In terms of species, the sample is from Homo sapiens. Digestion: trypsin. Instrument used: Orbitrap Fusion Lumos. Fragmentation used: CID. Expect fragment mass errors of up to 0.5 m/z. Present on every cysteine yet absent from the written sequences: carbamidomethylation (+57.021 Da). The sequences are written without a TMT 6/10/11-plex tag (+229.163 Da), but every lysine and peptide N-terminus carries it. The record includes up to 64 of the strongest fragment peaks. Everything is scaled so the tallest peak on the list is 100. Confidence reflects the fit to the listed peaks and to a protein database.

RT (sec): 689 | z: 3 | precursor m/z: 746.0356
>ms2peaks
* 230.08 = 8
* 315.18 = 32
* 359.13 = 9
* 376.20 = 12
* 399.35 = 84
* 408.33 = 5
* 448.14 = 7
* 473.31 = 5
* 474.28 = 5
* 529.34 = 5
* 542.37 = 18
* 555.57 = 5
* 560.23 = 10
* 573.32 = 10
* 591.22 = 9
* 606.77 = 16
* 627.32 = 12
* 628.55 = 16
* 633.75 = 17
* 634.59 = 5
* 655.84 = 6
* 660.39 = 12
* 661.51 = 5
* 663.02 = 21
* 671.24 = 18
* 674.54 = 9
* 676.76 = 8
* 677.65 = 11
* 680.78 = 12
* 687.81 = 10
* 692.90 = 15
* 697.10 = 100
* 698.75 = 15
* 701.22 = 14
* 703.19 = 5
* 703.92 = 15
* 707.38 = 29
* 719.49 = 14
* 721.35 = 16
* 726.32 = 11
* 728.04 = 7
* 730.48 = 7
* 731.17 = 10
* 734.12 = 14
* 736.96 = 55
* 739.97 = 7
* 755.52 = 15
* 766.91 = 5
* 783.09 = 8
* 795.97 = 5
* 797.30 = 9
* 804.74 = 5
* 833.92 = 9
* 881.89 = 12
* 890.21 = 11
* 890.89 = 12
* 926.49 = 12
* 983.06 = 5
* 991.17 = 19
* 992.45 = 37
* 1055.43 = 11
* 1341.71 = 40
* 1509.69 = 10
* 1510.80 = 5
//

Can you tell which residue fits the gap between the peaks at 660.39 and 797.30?
For a gap of 136.91, the match is histidine (H), with residue mass 137.06.

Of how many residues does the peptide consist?
16 residues in total.

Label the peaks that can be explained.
{"376.20": "y1 +K", "315.18": "y3^2 +PR", "591.22": "y9^2", "655.84": "y10^2 +E", "359.13": "b1 +E", "573.32": "b3 +IT", "660.39": "b4 +S", "797.30": "b5 +H", "926.49": "b6 +E", "1055.43": "b7 +E", "1341.71": "b11", "804.74": "b13^2 +VS[Phospho]", "992.45": "y6-18", "542.37": "y9-98^2", "606.77": "y10-98^2", "739.97": "y12-98^2", "833.92": "y14-98^2", "1509.69": "b13-98", "755.52": "b13-98^2", "881.89": "b15-98^2", "399.35": "b5^2 or y5-98^2", "671.24": "b11^2 or y11-98^2", "661.51": "b4+i", "1510.80": "b13-98+i"}

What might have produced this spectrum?
1. EITSHEEGGGDVS[Phospho]PRK	0.99